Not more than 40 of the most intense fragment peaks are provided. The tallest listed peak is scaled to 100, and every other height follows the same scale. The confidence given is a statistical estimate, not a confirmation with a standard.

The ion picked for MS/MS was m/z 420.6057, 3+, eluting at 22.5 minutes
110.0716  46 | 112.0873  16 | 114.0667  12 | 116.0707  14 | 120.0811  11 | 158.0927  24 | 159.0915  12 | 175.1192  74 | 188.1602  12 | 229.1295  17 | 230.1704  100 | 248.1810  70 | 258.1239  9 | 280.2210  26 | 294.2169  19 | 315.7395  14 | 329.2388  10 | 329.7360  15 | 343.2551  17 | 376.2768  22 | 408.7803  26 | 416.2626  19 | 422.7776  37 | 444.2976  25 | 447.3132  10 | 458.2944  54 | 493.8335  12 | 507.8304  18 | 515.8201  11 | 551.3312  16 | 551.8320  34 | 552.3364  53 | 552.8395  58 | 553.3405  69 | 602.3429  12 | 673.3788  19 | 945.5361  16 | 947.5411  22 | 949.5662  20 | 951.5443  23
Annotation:
175.1192,y1 +R
416.2626,y4 +AVA
602.3429,y5 +W
673.3788,y6 +A
294.2169,b1^2+ +[TMT6plex]-K[TMT6plex]
329.7360,b2^2+ +A
422.7776,b3^2+ +W
458.2944,b4^2+ +A
507.8304,b5^2+ +V
158.0927,y1-17
229.1295,y2-17
112.0873,R-17 immonium
159.0915,W immonium
230.1704,whole tag
Suggested sequence: [TMT6plex]-K[TMT6plex]AWAVAR (confidence 99%)
Modifications: a TMT 6/10/11-plex tag on the N-terminus and a TMT 6/10/11-plex tag on K1
Molecular formula: C53[13C]8H100N14[15N]2O12
Theoretical neutral mass: 1258.7916 Da
Precursor error: +2.9 ppm
Intensity explained: 40%
Observed mass: 1258.795 Da
Peptide ends: one end was not made by the enzyme

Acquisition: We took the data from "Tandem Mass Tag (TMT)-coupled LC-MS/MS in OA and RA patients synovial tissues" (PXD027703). Sample origin: Homo sapiens. Protease used: trypsin. Fragmentation was carried out by HCD, with Q Exactive as the instrument.